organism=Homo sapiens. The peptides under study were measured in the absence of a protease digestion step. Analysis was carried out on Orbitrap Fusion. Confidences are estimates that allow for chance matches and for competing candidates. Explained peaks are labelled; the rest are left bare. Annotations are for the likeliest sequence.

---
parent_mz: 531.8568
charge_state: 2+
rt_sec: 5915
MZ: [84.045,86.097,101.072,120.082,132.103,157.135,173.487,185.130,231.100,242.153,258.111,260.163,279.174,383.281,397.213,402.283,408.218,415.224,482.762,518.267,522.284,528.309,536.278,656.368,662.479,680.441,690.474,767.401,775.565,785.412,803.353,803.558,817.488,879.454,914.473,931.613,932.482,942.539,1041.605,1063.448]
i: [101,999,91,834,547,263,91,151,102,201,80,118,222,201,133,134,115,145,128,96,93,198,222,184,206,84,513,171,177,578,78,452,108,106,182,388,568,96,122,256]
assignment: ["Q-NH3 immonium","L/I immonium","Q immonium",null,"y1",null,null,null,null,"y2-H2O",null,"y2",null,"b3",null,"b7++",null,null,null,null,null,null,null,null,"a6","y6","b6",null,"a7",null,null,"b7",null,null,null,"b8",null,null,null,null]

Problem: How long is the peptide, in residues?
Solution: Residues: 9.

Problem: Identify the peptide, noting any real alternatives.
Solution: {"RLLPPLLQI": "99%"}
Looks chimeric with: ALTEIQEFI, charge 2, m/z 532.29; its peaks: 185.130 = b2, 279.174 = y2, 408.218 = y3, 415.224 = b4, 528.309 = b5, 536.278 = y4, 656.368 = b6, 785.412 = b7, 879.454 = y7, 932.482 = b8